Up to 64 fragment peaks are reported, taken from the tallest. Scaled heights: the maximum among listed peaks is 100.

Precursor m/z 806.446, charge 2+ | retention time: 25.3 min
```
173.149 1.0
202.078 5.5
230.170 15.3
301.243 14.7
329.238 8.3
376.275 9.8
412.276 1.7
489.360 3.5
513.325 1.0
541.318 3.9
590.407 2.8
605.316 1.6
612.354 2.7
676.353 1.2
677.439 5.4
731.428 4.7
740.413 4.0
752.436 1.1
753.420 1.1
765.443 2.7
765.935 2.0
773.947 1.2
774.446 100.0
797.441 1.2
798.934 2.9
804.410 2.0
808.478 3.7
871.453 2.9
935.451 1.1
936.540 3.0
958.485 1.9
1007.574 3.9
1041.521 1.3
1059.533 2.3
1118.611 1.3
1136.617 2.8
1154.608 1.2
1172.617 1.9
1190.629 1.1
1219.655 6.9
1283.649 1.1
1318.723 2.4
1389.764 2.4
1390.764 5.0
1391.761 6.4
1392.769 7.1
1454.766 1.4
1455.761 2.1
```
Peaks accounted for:
376.275  y1
489.360  y2
590.407  y3
677.439  y4
808.478  y5
936.540  y6
1007.574  y7
1136.617  y8
1283.649  y9
329.238  b1
605.316  b3
676.353  b4
804.410  b5
935.451  b6
1118.611  y8-H2O
1219.655  y9-CH4SO
412.276  b2-CH4SO
541.318  b3-CH4SO
612.354  b4-CH4SO
740.413  b5-CH4SO
871.453  b6-CH4SO
958.485  b7-CH4SO
1059.533  b8-CH4SO
1172.617  b9-CH4SO
301.243  a1
774.446  prec-CH4SO++
797.441  prec-H2O++
230.170  intact tag
Top hit: [TMT6plex]-VM[Oxidation]EAQMSTIK[TMT6plex], probability 99%
PTMs: a TMT 6/10/11-plex tag on the N-terminus, oxidation on M2 and a TMT 6/10/11-plex tag on K10 | Elemental formula: C63[13C]8H124N14[15N]2O21S2 | Intensity explained: 80% | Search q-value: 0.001 | Order taken from the database: none

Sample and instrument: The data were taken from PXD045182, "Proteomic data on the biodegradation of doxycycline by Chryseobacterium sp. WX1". In terms of species, the sample is from Chryseobacterium sp. P567. Proteins were cut into peptides with trypsin. Peptides were fragmented with HCD and the spectra were recorded on Orbitrap Exploris 480.